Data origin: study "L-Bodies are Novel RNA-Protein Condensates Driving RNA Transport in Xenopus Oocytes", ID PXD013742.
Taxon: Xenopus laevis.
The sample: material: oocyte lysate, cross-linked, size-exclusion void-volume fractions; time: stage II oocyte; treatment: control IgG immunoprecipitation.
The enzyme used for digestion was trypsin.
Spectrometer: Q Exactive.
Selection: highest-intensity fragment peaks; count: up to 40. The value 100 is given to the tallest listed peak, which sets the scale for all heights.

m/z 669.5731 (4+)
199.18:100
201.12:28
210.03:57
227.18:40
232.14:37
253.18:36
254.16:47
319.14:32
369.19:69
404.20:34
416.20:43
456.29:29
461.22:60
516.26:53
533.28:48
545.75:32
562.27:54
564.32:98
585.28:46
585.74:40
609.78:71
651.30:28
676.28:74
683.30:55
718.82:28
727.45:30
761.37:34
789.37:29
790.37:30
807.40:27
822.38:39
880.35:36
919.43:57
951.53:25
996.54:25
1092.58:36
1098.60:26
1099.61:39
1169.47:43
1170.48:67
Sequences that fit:
#1 SIEM(ox)HHEPLQM(ox)AFPGFNIGFNVK (0.85)
Modifications: oxidation on M4 and oxidation on M11
Chemical formula: C121H179N31O34S2
Share of listed intensity explained: 21%
Bonds covered: 7 of 22
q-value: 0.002
Measured neutral mass: 2674.263 Da
Peak assignments:
ion	m/z
b(2)	201.12
internal-GFN	319.14
b(9)++	545.75
y(5)	564.32
b(10)++	609.78
b(11)++	683.30
b(12)++	718.82
y(10)	1092.58